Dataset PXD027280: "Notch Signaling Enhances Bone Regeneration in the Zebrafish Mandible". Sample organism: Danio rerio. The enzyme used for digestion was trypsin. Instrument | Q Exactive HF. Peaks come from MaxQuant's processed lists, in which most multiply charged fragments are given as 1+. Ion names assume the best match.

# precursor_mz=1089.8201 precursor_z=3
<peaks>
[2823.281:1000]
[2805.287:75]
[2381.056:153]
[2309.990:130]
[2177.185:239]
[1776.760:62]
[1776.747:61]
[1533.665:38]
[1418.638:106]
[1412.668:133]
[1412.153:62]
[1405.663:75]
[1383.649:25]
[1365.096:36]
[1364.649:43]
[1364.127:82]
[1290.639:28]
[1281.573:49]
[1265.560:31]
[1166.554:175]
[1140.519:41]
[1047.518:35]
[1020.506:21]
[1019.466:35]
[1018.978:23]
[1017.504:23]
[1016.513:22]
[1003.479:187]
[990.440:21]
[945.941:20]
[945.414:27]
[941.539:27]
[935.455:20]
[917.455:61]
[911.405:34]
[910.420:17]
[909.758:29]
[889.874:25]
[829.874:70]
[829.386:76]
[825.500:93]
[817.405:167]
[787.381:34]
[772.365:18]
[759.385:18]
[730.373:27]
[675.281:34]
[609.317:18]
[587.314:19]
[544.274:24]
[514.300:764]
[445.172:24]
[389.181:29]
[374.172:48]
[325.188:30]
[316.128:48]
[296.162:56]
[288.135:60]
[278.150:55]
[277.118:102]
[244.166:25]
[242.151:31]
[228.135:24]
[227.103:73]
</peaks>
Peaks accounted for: 514.30 y4, 730.37 y6 +TD, 817.41 y7 +S, 1003.48 y8 +W, 1166.55 y9 +Y, 1281.57 y10 +D, 1418.64 y11 +H, 1533.67 y12 +D, 1776.76 y14 +GW, 945.41 y15^2 +L, 1018.98 y16^2 +F, 1140.52 y18^2 +GW, 2381.06 y19 +T, 2823.28 y23, 1412.15 y23^2, 316.13 b3 +(pyro)-QGF, 445.17 b4 +E, 2805.29 y23-H2O, 288.14 a3, 227.10 EP internal, 277.12 FE internal, 278.15 PPT-H2O internal, 296.16 PPT internal, 374.17 FEP internal, 544.27 PPTFT internal
Best match: (pyro)-QGFEPPTFTGWFLGWDHDYWSTDPLER (firm, 99%)
Chemical formula: C156H199N35O44 | Explained intensity: 66% | Bond coverage: 15 of 26 | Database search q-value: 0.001 | From protein: Gelsolin (gsna, A0A8M9P366) | Residues whose order the peaks leave open: Q1-F3, P5-F8, G10-W11, G14-W15, T22-D23, P24-R27